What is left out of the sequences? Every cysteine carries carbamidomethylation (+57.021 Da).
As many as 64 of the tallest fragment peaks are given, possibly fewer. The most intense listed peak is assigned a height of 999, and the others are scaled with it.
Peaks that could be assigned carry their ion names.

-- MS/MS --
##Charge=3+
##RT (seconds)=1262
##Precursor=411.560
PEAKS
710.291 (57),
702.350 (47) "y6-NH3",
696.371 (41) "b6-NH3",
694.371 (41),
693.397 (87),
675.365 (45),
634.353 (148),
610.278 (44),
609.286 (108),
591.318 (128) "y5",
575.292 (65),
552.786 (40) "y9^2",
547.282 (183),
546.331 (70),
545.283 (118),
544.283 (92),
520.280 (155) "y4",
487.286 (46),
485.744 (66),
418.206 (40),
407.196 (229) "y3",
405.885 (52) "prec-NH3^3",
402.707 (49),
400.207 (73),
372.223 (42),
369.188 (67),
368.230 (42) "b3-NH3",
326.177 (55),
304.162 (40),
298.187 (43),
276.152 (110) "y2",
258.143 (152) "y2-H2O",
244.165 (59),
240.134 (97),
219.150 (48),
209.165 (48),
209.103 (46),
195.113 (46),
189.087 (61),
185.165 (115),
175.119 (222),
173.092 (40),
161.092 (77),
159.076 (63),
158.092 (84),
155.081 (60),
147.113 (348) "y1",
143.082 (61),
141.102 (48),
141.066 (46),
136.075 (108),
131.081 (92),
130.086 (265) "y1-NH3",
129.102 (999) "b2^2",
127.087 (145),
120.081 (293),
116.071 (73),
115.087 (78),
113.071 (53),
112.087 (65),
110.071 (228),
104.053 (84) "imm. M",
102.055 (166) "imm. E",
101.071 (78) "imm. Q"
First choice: KKQEQALMEK
P(correct): 99%
Mods: none | Share of listed intensity explained: 43% | Cleavages seen: 7 of 9 | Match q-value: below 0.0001 | Source protein: Formin-like protein 2 (Fmnl2, A2APV2) | Position in protein: 991-1000 | Observed mass: 1231.658 Da

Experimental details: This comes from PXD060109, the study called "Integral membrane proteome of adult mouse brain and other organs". Derived from Mus musculus. Experimental condition: genotype: wild type; material: forebrain; extract: integral membrane fraction (carbonate-extracted); time: adult. The enzyme used for digestion was trypsin.